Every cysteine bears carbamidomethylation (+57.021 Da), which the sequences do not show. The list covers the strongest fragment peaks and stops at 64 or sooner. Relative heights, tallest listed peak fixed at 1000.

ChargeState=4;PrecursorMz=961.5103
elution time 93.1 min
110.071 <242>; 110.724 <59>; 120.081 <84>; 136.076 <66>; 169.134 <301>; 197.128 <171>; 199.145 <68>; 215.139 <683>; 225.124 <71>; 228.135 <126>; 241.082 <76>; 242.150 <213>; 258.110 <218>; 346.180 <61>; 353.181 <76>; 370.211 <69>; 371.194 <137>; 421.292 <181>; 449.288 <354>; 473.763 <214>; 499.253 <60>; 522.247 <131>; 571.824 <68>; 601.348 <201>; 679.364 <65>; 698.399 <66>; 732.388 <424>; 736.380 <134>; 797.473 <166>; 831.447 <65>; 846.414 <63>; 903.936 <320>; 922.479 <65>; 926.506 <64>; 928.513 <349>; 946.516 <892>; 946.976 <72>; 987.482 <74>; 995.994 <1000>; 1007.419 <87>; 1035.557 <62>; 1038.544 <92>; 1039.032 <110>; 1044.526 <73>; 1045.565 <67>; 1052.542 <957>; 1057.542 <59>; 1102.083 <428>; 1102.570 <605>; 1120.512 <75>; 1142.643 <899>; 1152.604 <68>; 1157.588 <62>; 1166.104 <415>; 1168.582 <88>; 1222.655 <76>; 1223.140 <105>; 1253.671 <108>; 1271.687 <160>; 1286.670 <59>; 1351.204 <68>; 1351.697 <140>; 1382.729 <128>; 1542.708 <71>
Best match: VVLHPDFNIQNYNHDIALVQLQEPVPLGPHVMPV [near certain, 99%]
PTMs: none; Matched intensity: 74%; Backbone bonds with an ion: 18 of 33; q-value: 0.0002; Taxon: Homo sapiens; Measured neutral mass: 3842.012 Da; Specificity: one end was not made by the enzyme; Order taken from the database: L3-H4, P5-N8, Q10-H14, I16-A17, P24-V25, P26-L27, P29-V31, P33-V34
Annotated peaks: [(215.139, "y(2)+"), (346.180, "y(3)+"), (679.364, "y(6)+"), (736.380, "y(7)+"), (946.516, "y(9)+"), (473.763, "y(9)++"), (1142.643, "y(11)+"), (571.824, "y(11)++"), (1271.687, "y(12)+"), (199.145, "b(2)+"), (449.288, "b(4)+"), (922.479, "b(8)+"), (1035.557, "b(9)+"), (846.414, "b(14)++"), (903.936, "b(15)++"), (995.994, "b(17)++"), (1052.542, "b(18)++"), (1102.083, "b(19)++"), (1166.104, "b(20)++"), (1222.655, "b(21)++"), (1286.670, "b(22)++"), (1351.204, "b(23)++"), (197.128, "y(2)-H2O+"), (1253.671, "y(12)-H2O+"), (1382.729, "y(13)-NH3+"), (987.482, "b(17)-NH3++"), (1157.588, "b(20)-NH3++"), (421.292, "a(4)+"), (228.135, "NI internal"), (242.150, "IQ internal"), (258.110, "QE internal"), (353.181, "LQE-H2O internal"), (370.211, "QLQ internal"), (371.194, "LQE internal"), (499.253, "QLQE internal"), (601.348, "PLGPHV internal"), (110.071, "H immonium"), (120.081, "F immonium"), (136.076, "Y immonium"), (1351.697, "b(23)++ M+1")]

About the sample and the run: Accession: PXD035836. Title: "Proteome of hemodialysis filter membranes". Sample source (organism): Homo sapiens. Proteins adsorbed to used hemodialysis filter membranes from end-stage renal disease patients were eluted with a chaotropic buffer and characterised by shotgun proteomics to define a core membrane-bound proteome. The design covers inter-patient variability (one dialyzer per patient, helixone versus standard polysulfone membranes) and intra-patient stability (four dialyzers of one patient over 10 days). The sample: material: hemodialysis membrane eluate; clinical group: end stage renal disease; treatment: hemodialysis; extract: chaotropic buffer elution; time: day 5; method: Orbitrap Exploris 480 with FAIMS. The protease here was trypsin. MS/MS fragmentation: HCD.